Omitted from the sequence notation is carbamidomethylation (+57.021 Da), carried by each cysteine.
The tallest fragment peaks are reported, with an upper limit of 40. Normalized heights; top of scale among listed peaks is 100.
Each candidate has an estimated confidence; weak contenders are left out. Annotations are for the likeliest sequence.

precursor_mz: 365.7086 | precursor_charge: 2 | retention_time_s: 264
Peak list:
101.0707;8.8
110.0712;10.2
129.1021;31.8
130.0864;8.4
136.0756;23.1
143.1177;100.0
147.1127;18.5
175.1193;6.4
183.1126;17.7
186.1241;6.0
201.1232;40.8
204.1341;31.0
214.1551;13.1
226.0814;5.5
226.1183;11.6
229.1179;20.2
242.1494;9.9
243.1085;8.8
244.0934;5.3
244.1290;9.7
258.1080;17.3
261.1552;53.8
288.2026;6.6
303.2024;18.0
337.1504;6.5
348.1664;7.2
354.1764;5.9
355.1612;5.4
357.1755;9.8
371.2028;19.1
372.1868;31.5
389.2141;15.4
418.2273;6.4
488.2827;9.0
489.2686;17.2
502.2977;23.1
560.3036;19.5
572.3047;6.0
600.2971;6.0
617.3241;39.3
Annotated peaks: y1 +K 147.1127, y2 +G 204.1341, y3 +V 303.2024, y5 +QA 502.2977, y6 +D 617.3241, b2 +ID 229.1179, b3 +Q 357.1755, y1-H2O 129.1021, y1-NH3 130.0864, y2-H2O 186.1241, y6-NH3 600.2971, a2 201.1232, imm. Q 101.0707
Sequence: IDQAVGK
Certainty: confident, 99%
Not ruled out: none
PTMs: none
Elemental formula: C31H55N9O11
Backbone bonds with an ion: 6 of 6
Observed mass: 729.403 Da
Order taken from the database: none

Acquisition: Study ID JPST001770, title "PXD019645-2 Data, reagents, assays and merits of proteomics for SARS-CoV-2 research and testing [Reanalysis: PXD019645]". The digestion used trypsin. Data acquired on Orbitrap Fusion Lumos.